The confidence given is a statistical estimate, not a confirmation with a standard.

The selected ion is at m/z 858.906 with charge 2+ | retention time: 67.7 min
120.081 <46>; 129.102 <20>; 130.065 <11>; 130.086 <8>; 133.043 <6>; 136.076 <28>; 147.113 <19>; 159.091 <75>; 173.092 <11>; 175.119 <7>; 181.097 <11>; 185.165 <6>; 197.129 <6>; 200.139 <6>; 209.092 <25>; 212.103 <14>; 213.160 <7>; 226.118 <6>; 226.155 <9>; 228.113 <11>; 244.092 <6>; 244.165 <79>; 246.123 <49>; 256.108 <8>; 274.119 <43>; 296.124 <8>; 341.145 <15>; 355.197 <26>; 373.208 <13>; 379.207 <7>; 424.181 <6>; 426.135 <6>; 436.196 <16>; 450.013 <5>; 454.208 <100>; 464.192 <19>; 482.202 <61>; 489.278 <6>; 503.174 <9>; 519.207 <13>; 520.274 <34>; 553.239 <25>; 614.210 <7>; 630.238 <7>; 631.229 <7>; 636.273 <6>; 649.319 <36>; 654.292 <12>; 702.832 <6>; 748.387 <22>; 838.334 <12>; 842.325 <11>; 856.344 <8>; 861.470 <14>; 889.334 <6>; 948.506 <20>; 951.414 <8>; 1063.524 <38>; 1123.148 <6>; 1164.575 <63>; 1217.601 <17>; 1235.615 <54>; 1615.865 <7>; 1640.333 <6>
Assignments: immonium F 120.081; y1-H2O 129.102; y1-NH3 130.086; y1 147.113; immonium W 159.091; internal AT 173.092; a2 181.097; internal LV-CO 185.165; b2 209.092; internal LV 213.160; y2-H2O 226.155; y2 244.165; internal SW-CO 246.123; internal SW-H2O 256.108; internal SW 274.119; b3 296.124; y3-H2O 355.197; y3 373.208; a4 454.208; b4-H2O 464.192; b4 482.202; y4 520.274; b5 553.239; b6-H2O 636.273; y5 649.319; b6 654.292; y12-NH3 2+ 702.832; y6 748.387; b8-H2O 838.334; b8 856.344; y7 861.470; y8 948.506; b9-H2O 951.414; y9 1063.524; y10 1164.575; y11-H2O 1217.601; y11 1235.615
Ranked matches:
1) (pyro)-QPSWATDSLVEFEPK | near certain
Modifications: cyclisation to pyroglutamate on the N-terminus | Elemental formula: C79H113N17O26 | Matched intensity: 81% | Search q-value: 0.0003

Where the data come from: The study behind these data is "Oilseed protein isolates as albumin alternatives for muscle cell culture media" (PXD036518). Recorded for this sample: organism: Brassica napus; material: rapeseed protein isolate; extract: alkaline extraction, acid precipitation, soluble at pH 7.2, ultrafiltration 3 kDa. Protein cleavage by trypsin. Instrument: Orbitrap Exploris 480, HCD.